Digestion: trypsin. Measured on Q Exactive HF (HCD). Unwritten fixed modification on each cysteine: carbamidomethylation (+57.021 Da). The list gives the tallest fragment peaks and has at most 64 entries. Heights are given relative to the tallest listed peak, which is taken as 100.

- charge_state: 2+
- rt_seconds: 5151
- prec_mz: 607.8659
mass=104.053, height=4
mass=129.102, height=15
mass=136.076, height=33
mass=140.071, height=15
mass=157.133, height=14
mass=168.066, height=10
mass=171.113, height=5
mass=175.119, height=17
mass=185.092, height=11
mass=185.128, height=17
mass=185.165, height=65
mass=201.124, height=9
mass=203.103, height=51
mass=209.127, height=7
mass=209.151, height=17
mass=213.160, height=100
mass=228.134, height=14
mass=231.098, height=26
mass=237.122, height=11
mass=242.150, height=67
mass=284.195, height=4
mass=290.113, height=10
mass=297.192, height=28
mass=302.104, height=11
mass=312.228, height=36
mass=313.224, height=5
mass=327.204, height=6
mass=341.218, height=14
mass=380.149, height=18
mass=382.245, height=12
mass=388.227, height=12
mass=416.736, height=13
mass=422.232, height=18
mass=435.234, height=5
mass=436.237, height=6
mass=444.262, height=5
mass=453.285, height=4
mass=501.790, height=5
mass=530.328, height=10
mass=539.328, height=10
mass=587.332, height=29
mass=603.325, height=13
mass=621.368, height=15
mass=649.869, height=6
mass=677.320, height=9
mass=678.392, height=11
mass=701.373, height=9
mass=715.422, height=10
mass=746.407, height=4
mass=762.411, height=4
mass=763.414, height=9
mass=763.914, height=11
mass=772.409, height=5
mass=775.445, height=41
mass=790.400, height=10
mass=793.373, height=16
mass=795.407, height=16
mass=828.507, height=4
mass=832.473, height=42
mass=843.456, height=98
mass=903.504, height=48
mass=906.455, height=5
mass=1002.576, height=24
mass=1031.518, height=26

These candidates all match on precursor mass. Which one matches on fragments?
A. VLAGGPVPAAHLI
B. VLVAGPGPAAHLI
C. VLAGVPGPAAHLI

VLVAGPGPAAHLI, labeled B.

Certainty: near certain, 99%
Peak assignments:
m/z 213.160: b2+
m/z 185.165: a2+
m/z 903.504: y10+
m/z 832.473: y9+
m/z 775.445: y8+
m/z 312.228: b3+
m/z 1002.576: y11+
m/z 621.368: y6+
m/z 228.134: int VAG
m/z 341.218: int LVAG
m/z 416.736: y9++
m/z 388.227: y8++
m/z 382.245: y3+
m/z 678.392: y7+
m/z 501.790: y11++
m/z 453.285: y4+
m/z 284.195: int LVA